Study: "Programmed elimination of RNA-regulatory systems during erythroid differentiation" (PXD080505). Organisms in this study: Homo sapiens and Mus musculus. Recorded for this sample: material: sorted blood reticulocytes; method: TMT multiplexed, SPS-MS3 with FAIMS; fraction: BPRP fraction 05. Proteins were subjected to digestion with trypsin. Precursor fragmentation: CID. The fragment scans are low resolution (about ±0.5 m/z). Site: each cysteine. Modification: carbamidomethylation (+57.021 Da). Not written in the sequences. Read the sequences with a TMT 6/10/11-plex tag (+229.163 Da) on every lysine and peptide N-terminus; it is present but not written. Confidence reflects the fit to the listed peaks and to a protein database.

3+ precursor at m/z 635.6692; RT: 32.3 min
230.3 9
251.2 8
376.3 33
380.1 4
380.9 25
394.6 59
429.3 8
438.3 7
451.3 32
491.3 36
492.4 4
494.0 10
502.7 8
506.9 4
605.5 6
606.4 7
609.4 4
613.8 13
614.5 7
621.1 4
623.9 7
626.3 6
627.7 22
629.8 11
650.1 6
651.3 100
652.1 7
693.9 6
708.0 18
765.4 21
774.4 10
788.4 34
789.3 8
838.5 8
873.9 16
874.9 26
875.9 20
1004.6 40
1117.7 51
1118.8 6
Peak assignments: 376.3: y1 | 394.6: y4^2 or b6-H2O^2 | 429.3: b7-H2O^2 | 438.3: b7^2 | 451.3: y5^2 | 491.3: y2 | 492.4: y2 iso1 | 494.0: b8-H2O^2 | 502.7: b8^2 | 606.4: b4 | 627.7: b10^2 | 629.8: precursor-H2O^3 | 651.3: y3 | 652.1: y3 iso1 | 708.0: b11^2 | 765.4: b12^2 | 788.4: y4 | 789.3: y4 iso1 | 1004.6: b8 | 1117.7: b9 | 1118.8: b9 iso1
Proposed peptides:
1) GTFASLS(-h2o)ELHCDK, tentative
2) GTFASLSE(-h2o)LHCDK, speculative
3) GTFAS(-h2o)LSELHCDK, speculative